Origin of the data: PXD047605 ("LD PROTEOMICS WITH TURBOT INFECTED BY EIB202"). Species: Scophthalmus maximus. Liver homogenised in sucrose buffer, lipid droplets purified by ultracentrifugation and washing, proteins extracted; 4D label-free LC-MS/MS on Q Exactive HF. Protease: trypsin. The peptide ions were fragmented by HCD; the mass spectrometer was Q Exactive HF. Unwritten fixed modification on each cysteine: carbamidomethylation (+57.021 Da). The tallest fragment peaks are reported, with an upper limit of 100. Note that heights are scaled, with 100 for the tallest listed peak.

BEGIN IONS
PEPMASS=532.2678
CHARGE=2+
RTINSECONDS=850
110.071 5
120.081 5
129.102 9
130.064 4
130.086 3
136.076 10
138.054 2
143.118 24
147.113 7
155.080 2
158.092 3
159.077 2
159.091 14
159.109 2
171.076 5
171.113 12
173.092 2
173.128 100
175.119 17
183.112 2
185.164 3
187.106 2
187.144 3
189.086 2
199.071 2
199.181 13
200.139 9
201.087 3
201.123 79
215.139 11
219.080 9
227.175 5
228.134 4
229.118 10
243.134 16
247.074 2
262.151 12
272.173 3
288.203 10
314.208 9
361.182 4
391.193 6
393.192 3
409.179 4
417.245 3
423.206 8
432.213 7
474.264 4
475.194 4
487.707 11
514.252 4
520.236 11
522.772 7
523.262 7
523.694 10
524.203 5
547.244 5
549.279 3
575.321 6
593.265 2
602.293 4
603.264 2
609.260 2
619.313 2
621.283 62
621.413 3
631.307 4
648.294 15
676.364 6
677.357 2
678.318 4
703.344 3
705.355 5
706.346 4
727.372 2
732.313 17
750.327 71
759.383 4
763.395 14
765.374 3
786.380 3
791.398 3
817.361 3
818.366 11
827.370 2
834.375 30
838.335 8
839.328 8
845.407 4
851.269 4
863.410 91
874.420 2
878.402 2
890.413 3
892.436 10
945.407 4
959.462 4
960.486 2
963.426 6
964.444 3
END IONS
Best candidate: SLLETEESR, firm
Mods: none; Chemical formula: C43H74N12O19; Precursor error: +1.6 ppm; Explained intensity: 56%; Bond coverage: 7 of 8; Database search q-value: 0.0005
Fragment assignments: 158.092 -> y1-NH3, 173.128 -> a2, 175.119 -> y1, 183.112 -> b2-H2O, 199.181 -> int(LL-CO), 201.123 -> b2, 215.139 -> int(LE-CO), 227.175 -> int(LL), 243.134 -> int(LE), 262.151 -> y2, 314.208 -> b3, 391.193 -> y3, 423.206 -> y7-H2O^2, 432.213 -> y7^2, 520.236 -> y4, 523.262 -> p-H2O^2, 621.283 -> y5, 732.313 -> y6-H2O, 750.327 -> y6, 845.407 -> y7-H2O, 863.410 -> y7, 959.462 -> y8-NH3